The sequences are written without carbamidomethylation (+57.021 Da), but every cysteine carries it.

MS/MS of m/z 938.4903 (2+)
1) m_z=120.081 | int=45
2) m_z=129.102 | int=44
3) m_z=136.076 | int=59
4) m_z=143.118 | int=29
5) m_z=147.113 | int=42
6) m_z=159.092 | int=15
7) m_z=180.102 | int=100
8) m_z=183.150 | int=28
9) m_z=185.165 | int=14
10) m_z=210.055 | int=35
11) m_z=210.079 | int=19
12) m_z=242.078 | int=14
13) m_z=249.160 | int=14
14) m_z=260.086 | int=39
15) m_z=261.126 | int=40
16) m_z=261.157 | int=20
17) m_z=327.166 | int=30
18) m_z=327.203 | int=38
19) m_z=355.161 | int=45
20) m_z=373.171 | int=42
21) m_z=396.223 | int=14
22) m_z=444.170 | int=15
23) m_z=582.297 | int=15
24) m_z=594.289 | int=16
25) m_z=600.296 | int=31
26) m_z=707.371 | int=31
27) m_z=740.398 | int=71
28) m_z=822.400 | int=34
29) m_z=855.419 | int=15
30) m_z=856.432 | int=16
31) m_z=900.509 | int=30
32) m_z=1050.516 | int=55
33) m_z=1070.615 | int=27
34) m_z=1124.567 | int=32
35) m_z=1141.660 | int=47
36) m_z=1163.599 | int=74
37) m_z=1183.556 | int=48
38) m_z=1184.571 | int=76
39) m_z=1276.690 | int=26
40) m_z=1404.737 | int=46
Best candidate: DGSLVGAILIN[+0.9840]DLSCTVK, probability 0.98
Molecular formula: C80H138N20O29S; Calculated monoisotopic mass: 1874.9659 Da; Mass error: +0.1 ppm; Intensity explained: 39%; Bond coverage: 10 of 17; Source protein: Oxidoreductase (CD630_16230, Q186H7); Protein's organism: Clostridioides difficile; Measured neutral mass: 1874.966 Da
Ions assigned: 1163.599 -> y10; 1050.516 -> y9; 1404.737 -> y13; 355.161 -> b4-H2O; 129.102 -> y1-H2O; 373.171 -> b4; 147.113 -> y1; 260.086 -> b3; 822.400 -> y7; 600.296 -> b7; 707.371 -> y6; 1276.690 -> y11; 594.289 -> y5; 582.297 -> y10^2; 242.078 -> b3-H2O

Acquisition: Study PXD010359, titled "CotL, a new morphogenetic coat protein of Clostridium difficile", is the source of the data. Organism of origin: Clostridioides difficile 630. Sample conditions: strain: 630; material: spores; extract: total spore proteins, urea 8 M. Digestion was done with trypsin. Mass spectrometer: Q Exactive HF. Fragmentation method: HCD.